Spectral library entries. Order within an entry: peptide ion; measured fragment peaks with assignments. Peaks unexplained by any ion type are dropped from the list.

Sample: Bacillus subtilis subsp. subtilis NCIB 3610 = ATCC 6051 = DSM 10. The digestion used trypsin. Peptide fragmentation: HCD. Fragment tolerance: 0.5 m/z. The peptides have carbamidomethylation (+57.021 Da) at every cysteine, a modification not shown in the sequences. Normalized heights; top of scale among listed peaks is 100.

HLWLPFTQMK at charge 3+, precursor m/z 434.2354
223.15 32 a2
251.08 94 b2
278.18 31 y2
376.46 90 y6^2
388.14 11 y3-18
406.20 17 y3
419.17 56 b3-18
420.13 11 b3-18 M+1
437.15 80 b3
438.16 18 b3 M+1
507.15 71 y4
508.11 16 y4 M+1
550.19 100 b4
551.20 31 b4 M+1
636.26 14 y5-18
654.20 67 y5
655.18 22 y5 M+1
733.25 10 y6-18
751.26 64 y6
752.32 22 y6 M+1
Reliability: 0.99

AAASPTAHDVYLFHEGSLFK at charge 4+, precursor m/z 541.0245
214.20 26 b3
283.04 36 b4-18
294.18 44 y2
409.21 47 y7^2
551.21 37 y5
650.24 100 y17^3
680.21 65 y6
728.27 54 y12^2
796.68 39 y13^2 or b15-18^2
817.27 40 y7
818.33 26 y7 M+1
832.18 41 y14^2
882.79 33 y15^2
931.17 41 y16^2
964.40 23 y8
Reliability: 0.99

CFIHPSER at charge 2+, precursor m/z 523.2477
280.13 51 a2
308.06 36 b2
313.38 26 y5^2
369.80 6 y6^2
374.24 6 y3-17
421.17 13 b3
443.41 8 y7^2
471.11 7 y4-17
488.14 100 y4
489.20 16 y4 M+1
530.18 9 a4
541.14 8 b4-17
558.13 8 b4
625.21 47 y5
626.28 12 y5 M+1
738.42 29 y6
Reliability: 0.99

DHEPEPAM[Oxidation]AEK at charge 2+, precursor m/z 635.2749
225.03 12 a2
234.99 9 b2-18
235.99 14 b2-17
253.10 100 b2
347.12 5 y3
354.13 6 a3
364.11 18 b3-18
365.18 4 b3-18 M+1
382.17 87 b3
383.10 10 b3 M+1
577.65 5 y10^2
608.18 6 b5
626.38 8 precursor-18^2
662.19 26 y6
888.29 69 y8
889.40 24 y8 M+1
999.33 7 y9-18
1017.41 14 y9
1018.51 7 y9 M+1
Reliability: 0.99